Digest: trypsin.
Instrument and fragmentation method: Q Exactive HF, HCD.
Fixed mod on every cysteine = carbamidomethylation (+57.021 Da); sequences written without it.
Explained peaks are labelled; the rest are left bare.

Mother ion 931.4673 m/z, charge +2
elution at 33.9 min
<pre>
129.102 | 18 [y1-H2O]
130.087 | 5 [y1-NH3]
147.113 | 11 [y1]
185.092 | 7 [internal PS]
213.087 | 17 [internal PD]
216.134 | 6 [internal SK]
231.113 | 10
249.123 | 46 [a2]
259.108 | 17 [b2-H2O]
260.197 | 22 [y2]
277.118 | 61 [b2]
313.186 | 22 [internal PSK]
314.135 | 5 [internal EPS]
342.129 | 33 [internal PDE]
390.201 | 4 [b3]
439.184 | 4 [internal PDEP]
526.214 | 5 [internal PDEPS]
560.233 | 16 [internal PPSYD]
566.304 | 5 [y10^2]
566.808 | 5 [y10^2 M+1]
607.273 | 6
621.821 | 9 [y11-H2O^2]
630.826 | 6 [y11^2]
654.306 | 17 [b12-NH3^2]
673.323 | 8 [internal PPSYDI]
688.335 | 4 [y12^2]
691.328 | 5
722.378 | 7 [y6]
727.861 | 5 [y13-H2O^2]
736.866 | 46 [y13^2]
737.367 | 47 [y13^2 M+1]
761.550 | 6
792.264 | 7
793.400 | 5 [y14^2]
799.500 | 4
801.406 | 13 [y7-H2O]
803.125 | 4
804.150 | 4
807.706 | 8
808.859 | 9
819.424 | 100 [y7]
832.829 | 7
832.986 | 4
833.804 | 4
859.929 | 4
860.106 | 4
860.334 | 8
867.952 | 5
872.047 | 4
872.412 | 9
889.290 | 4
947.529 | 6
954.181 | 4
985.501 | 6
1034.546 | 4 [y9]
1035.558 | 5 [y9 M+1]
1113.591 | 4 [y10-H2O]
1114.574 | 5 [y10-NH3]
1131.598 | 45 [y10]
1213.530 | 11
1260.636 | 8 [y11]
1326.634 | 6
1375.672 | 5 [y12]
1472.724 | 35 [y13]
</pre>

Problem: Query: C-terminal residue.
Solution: Lysine, written K.

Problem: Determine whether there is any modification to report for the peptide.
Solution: No.

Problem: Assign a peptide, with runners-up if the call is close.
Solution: EFIPDEPSKPPSYDIK
Est. probability: 99%
Could also be: none

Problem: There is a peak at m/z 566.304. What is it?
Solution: m/z 566.304 = y10^2; the last 10 residues (PSKPPSYDIK), charge 2+.